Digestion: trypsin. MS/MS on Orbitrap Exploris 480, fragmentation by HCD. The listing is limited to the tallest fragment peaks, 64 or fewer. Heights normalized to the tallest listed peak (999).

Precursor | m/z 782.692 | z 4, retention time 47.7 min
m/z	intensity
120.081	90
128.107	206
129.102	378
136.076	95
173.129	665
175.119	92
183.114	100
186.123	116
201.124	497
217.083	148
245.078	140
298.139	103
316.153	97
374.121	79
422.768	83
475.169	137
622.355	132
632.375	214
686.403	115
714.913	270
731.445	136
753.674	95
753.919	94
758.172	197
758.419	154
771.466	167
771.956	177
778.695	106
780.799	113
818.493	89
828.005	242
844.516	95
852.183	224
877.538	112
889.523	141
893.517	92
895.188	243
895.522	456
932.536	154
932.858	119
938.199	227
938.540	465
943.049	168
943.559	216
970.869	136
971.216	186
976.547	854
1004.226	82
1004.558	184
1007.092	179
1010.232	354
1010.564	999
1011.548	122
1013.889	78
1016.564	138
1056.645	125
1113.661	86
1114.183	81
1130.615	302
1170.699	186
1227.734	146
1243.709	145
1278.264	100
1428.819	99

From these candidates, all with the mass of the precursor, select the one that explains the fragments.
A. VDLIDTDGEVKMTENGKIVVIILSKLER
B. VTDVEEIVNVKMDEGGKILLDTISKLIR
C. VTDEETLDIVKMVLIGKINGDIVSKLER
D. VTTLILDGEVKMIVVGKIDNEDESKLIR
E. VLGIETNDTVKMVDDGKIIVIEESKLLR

Which one? C, VTDEETLDIVKMVLIGKINGDIVSKLER.

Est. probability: 0.99
Fragment matches: y1+ = 175.119, y5+ = 632.375, y6+ = 731.445, y7+ = 844.516, y7++ = 422.768, y9+ = 1016.564, y10+ = 1130.615, y11+ = 1243.709, y11++ = 622.355, y12++ = 686.403, y13+ = 1428.819, y13++ = 714.913, y14++ = 771.466, y15++ = 828.005, y16++ = 877.538, y17++ = 943.049, y18++ = 1007.092, y19++ = 1056.645, y21++ = 1170.699, y21+++ = 780.799, y22+++ = 818.493, y23+++ = 852.183, y24+++ = 895.188, y25+++ = 938.199, y26+++ = 976.547, y27+++ = 1010.232, b2+ = 201.124, b3+ = 316.153, b2-H2O+ = 183.114, b3-H2O+ = 298.139, a2+ = 173.129, int(GK) = 186.123, int(TD) = 217.083, int(DE) = 245.078, int(DEE) = 374.121, int(TDEE) = 475.169, y24+++ isotope = 895.522, y25+++ isotope = 938.540, y17++ isotope = 943.559, y27+++ isotope = 1010.564